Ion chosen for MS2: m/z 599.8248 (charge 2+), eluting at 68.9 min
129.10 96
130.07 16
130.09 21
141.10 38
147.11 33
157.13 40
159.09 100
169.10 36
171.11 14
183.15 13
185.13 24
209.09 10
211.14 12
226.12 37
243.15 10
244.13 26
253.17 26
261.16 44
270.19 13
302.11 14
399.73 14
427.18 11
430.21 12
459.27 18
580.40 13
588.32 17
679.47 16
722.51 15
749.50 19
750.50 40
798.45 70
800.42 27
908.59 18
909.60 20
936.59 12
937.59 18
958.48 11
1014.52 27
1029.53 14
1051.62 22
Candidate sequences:
1. ALSEPLEGLGGR - very likely, 90%
Modifications: none
Matched intensity: 20%
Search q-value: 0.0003
Species: Cupriavidus metallidurans
Measured neutral mass: 1197.635 Da
Residues the ladder does not order: A1-L2, S3-E4, P5-L6, G8-R12
Assigned peaks: a(2) = 157.13, b(2) = 185.13, y(8)(2+) = 399.73, y(5) = 459.27, y(6) = 588.32, y(8) = 798.45, y(10) = 1014.52

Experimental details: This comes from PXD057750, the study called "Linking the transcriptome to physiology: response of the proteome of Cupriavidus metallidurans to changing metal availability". Origin (species): Cupriavidus metallidurans CH34. Ultrasonication, ultracentrifugation into soluble and membrane fractions, SP3 digestion with trypsin/Lys-C, C18 cleanup; 180 min nanoLC gradient, Orbitrap Exploris 480 with FAIMS, label-free. Recorded for this sample: medium: Tris-buffered mineral salt medium with sodium gluconate. Digested with trypsin. Mass spectrometer: Orbitrap Exploris 480. Fragmentation method: HCD.